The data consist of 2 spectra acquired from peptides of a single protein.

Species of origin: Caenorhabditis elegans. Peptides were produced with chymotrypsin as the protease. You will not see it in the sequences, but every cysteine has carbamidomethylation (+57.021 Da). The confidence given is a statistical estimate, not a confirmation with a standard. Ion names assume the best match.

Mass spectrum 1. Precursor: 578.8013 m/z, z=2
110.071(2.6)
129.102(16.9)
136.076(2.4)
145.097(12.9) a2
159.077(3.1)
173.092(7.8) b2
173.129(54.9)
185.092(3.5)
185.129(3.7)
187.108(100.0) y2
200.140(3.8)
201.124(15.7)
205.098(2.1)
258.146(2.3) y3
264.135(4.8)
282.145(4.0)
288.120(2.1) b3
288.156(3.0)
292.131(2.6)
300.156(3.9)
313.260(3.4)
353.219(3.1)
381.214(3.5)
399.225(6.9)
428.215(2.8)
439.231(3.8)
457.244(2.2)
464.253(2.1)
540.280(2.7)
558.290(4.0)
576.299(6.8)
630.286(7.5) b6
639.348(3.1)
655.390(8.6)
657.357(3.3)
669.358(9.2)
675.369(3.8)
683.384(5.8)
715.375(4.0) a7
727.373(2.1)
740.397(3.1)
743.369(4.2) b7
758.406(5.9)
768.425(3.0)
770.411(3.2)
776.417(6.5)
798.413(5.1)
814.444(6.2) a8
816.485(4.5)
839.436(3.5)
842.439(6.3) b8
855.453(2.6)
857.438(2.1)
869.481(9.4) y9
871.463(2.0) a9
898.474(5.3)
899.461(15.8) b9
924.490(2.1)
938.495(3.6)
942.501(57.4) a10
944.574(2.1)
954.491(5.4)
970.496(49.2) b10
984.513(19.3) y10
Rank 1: TADGERLVGAPA, probability 99%

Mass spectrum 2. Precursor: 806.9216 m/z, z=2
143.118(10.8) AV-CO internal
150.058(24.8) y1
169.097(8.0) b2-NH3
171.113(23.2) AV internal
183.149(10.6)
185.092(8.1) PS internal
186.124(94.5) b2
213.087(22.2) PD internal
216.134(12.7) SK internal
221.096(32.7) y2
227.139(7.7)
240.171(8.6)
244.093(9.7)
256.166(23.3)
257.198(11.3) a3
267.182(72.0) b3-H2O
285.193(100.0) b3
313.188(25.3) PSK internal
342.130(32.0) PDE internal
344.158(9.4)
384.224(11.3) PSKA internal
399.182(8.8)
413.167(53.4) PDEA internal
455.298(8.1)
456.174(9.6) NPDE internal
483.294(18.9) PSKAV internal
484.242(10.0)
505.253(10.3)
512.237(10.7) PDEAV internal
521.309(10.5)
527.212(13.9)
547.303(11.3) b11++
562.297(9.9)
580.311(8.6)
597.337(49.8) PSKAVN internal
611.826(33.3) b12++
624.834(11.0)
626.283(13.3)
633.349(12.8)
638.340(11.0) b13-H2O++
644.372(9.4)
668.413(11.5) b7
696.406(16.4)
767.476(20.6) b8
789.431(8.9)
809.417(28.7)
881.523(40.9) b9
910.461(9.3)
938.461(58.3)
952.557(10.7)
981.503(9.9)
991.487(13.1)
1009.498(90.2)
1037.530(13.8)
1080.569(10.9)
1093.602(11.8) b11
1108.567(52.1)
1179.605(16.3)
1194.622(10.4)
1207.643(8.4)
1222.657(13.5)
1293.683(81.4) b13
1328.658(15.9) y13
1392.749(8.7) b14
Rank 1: GKVPSKAVNPDEAVAM, probability 99%

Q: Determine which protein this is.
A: Heat shock protein hsp-6 (hsp-6, P11141).

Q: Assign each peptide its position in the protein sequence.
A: TADGERLVGAPA (72-83), GKVPSKAVNPDEAVAM (383-398).

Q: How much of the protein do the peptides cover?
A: 28 of the 657 residues, or 4%.